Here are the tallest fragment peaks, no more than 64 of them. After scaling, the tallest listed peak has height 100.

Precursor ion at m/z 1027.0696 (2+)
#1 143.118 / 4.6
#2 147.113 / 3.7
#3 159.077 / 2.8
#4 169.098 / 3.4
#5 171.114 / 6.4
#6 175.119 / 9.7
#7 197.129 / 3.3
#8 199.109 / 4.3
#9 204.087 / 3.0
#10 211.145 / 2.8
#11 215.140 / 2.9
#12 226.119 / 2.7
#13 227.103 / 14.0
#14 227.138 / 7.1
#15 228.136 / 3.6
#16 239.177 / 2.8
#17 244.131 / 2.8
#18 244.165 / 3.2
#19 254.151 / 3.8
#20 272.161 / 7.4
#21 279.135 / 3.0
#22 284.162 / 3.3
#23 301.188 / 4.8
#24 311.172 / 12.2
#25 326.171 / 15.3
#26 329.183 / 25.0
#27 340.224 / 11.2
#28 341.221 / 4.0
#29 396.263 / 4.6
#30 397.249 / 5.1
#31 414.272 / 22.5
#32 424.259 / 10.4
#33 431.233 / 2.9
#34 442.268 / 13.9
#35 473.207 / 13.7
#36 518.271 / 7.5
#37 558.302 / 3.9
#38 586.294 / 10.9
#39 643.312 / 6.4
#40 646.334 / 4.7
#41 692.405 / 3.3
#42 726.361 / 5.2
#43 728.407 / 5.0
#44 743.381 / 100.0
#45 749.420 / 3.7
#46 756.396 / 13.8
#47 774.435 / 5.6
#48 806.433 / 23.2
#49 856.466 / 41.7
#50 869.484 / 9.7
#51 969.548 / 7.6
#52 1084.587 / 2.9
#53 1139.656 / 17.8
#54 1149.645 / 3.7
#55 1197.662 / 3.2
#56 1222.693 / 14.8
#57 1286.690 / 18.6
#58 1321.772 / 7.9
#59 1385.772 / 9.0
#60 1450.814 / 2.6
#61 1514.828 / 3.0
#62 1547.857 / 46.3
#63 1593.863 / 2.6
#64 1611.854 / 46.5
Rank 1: no peptide assigned

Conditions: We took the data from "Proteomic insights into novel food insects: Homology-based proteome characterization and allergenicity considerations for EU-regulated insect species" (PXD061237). Protein cleavage by trypsin. Data were collected on Q Exactive HF.